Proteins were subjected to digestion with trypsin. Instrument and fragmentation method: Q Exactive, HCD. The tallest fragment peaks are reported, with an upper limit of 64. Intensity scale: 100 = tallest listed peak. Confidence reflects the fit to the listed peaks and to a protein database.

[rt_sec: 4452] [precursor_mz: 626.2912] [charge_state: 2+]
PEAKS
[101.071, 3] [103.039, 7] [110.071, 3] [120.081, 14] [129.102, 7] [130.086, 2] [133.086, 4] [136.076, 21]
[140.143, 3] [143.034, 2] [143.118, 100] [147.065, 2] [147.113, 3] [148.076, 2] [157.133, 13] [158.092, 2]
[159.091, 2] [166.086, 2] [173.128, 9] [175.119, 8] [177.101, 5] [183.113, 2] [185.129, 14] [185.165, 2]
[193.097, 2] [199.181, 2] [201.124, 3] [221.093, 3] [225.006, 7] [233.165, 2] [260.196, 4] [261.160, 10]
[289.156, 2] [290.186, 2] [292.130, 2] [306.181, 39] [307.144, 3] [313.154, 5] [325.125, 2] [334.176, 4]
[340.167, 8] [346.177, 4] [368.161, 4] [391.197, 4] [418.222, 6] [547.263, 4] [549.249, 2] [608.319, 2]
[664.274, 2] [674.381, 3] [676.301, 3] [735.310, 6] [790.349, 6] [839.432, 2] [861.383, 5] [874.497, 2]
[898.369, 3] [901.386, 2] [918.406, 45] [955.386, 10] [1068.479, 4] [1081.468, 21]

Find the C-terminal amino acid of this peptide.
Arginine, R.

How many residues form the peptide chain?
The peptide has 10 residues.

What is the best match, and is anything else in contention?
(cam)-LYGANEEGWR
Confidence: fairly confident, 85%

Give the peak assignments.
143.118 a_1
918.406 y_8
306.181 a_2
136.076 imm Y
1081.468 y_9
175.119 y_1
418.222 y_3
790.349 y_6
861.383 y_7
334.176 b_2
391.197 b_3
547.263 y_4
676.301 y_5
221.093 internal YG
193.097 internal YG-28
158.092 y_1-17
901.386 y_8-17
292.130 internal YGA
159.091 imm W

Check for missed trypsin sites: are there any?
No, none.